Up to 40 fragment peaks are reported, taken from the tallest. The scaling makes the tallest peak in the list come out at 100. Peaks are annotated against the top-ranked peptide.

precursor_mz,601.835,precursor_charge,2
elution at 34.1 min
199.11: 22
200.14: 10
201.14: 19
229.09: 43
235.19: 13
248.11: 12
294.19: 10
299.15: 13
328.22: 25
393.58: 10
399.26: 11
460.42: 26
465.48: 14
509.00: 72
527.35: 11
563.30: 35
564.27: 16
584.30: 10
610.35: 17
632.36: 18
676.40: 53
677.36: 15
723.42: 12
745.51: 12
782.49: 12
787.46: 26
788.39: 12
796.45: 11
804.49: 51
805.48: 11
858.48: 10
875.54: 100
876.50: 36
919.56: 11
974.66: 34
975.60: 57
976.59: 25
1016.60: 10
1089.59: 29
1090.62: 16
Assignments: 248.11: y2 | 563.30: y5 | 676.40: y6 | 804.49: y7 | 875.54: y8 | 974.66: y9 | 1089.59: y10 | 229.09: b2 | 328.22: b3 | 399.26: b4 | 527.35: b5 | 787.46: y7-NH3 | 858.48: y8-NH3 | 201.14: a2 | 564.27: y5 iso1 | 677.36: y6 iso1 | 788.39: y7-NH3 iso1 | 805.48: y7 iso1 | 876.50: y8 iso1 | 1090.62: y10 iso1
Leading candidate: LDVAQISDITK, probability 99%
PTMs: none
Molecular formula: C52H91N13O19
Explained intensity: 59%
Bond coverage: 7 of 10
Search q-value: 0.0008
Neutral mass: 1201.655 Da

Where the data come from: Experimental condition: organism: enrichment culture (Acetobacterium wieringae and Comamonas sp.); material: cells; medium: H2/bicarbonate minimal medium; treatment: no isoprene; time: 10 days. Enzymatic digestion was performed using trypsin. Data were collected with HCD fragmentation on Orbitrap Fusion Lumos. Fragment m/z values are accurate only to about 0.5.